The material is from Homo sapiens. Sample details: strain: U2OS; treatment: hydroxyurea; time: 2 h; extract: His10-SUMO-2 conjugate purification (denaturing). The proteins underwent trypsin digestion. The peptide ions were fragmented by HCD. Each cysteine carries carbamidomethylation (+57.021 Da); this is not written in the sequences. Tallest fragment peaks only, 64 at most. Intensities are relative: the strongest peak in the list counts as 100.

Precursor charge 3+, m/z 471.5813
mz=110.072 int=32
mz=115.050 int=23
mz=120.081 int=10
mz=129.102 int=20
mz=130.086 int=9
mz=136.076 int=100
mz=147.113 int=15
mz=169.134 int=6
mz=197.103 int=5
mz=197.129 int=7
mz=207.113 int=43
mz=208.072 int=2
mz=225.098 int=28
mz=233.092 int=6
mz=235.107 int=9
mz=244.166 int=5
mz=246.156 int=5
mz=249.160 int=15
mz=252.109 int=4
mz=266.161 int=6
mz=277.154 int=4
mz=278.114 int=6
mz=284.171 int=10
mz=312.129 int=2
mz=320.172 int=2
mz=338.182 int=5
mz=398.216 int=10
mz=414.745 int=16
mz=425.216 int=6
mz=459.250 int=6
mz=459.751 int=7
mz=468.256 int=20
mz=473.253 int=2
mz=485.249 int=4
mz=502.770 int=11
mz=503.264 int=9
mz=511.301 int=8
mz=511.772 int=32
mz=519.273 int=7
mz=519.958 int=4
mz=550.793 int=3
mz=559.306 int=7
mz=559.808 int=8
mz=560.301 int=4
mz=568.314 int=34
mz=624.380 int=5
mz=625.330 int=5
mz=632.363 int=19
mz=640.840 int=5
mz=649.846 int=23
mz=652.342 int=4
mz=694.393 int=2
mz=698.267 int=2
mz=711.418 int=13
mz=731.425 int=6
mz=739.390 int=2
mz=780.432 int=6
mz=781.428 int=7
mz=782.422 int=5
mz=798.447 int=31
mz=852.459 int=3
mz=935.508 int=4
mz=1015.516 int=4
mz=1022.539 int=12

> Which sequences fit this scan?
- (carb)-AYISHSSLINHK [almost certain]

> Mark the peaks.
imm H: 110.072
b1+: 115.050
y1-H2O+: 129.102
y1-NH3+: 130.086
imm Y: 136.076
y1+: 147.113
int(SH-CO): 197.103
int(SH): 225.098
int(YI-CO): 249.160
int(NH): 252.109
y2-H2O+: 266.161
int(YI): 277.154
b2+: 278.114
y2+: 284.171
int(SHS): 312.129
int(ISH-H2O): 320.172
int(ISH): 338.182
y3+: 398.216
int(ISHS): 425.216
y8-H2O++: 459.250
y8-H2O++ M+1: 459.751
y8++: 468.256
y9-H2O++: 502.770
y9-NH3++: 503.264
y4+: 511.301
y9++: 511.772
y10-H2O++: 559.306
y10-NH3++: 559.808
y10++: 568.314
y5+: 624.380
y11-H2O++: 640.840
y11++: 649.846
y6-NH3+: 694.393
y6+: 711.418
y7-H2O+: 780.432
y7-NH3+: 781.428
y7+: 798.447
y8+: 935.508
b9+: 1015.516
y9+: 1022.539